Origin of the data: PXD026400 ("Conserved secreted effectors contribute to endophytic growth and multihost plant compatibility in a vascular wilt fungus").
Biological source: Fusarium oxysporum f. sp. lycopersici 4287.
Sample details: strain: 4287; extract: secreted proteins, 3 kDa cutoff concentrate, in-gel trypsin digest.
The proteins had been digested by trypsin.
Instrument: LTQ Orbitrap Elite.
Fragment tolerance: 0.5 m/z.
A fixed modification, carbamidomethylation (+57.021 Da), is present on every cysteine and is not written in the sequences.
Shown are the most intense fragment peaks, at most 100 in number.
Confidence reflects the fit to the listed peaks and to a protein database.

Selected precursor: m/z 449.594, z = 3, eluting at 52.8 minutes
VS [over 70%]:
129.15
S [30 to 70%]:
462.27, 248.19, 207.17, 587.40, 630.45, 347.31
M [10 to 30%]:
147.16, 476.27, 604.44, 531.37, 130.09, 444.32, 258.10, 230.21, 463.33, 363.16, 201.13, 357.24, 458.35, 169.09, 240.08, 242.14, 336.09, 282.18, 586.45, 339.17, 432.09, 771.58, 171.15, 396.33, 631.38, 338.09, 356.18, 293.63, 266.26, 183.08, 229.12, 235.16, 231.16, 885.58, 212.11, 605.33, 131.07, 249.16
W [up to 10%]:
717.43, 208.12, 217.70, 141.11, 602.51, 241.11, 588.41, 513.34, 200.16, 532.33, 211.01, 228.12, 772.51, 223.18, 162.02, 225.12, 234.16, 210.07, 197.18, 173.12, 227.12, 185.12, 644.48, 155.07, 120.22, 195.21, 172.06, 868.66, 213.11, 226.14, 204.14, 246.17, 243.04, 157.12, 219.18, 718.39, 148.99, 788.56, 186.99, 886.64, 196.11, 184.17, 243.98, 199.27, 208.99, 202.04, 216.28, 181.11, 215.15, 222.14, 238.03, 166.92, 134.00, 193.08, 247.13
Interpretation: SFKVPALQEVTK - 0.99
Mods: none
Monoisotopic mass: 1345.7606 Da
Backbone bonds with an ion: 10 of 11
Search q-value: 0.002
From protein: Protein ecm33 (FOXG_19035, A0A0J9WKQ5)
Protein positions: 209-220
Species: Fusarium oxysporum
Measured neutral mass: 1345.760 Da
Order not fixed by the main ion series: S1-F2
Peaks accounted for: 129.15 y1-H2O; 147.16 y1; 207.17 a2; 230.21 y2-H2O; 235.16 b2; 248.19 y2; 347.31 y3; 363.16 b3; 444.32 b4-H2O; 462.27 b4; 463.33 b4 M+1; 476.27 y4; 531.37 a5; 604.44 y5; 605.33 y5 M+1; 630.45 y11++ or b6; 717.43 y6; 718.39 y6 M+1; 788.56 y7; 885.58 y8; 886.64 y8 M+1